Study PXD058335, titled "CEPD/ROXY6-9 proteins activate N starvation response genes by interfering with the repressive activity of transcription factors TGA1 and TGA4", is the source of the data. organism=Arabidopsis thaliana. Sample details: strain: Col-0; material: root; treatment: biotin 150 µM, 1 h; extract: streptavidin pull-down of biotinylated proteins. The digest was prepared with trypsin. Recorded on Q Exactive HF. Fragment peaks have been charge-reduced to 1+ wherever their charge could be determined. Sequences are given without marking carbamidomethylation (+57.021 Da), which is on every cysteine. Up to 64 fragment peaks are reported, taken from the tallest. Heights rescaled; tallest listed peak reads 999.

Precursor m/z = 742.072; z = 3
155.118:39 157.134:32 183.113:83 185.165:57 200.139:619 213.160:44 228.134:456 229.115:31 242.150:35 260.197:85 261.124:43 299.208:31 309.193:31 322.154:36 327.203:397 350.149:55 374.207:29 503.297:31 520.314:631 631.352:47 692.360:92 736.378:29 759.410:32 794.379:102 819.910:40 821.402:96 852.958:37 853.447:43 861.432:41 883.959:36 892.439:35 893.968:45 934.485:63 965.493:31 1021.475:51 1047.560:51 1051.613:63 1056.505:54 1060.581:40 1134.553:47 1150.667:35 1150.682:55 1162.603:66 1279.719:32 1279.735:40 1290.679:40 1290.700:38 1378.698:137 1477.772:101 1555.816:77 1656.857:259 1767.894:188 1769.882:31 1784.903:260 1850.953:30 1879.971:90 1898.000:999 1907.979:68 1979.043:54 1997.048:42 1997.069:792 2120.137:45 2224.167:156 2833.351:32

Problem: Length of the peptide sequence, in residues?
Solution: A total of 20 residues.

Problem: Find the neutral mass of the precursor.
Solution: 2223.194 Da, calculated as (m/z − 1.00728) × 3.

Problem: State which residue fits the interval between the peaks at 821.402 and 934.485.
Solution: Observed 113.083, residue mass 113.084, matched to leucine or isoleucine (L/I).

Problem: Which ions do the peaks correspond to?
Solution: y2 at 260.197 | y4 at 520.314 | y6 at 692.360 | y7 at 821.402 | y8 at 934.485 | y9 at 1047.560 | y10 at 1162.603 | y14 at 1555.816 | y15 at 1656.857 | y16 at 1784.903 | y17 at 1898.000 | y18 at 1997.069 | b2 at 228.134 | b3 at 327.203 | b12 at 1290.700 | b16^2 at 852.958 | y16-17 at 1767.894 | y16-18^2 at 883.959 | y17-18 at 1879.971 | y18-18 at 1979.043 | b3-18 at 309.193 | a2 at 200.139 | a3 at 299.208 | internal-LV-28 at 185.165 | internal-LV at 213.160 | internal-LQ at 242.150 | internal-PY at 261.124 | internal-PYL at 374.207

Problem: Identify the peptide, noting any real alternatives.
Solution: NLVLQTAGHKDLLEGDPYLK
Confidence: 99%

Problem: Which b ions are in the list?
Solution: b2, b3, b12 and b16.

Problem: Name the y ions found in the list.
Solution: y2, y4, y6, y7, y8, y9, y10, y14, y15, y16, y17 and y18.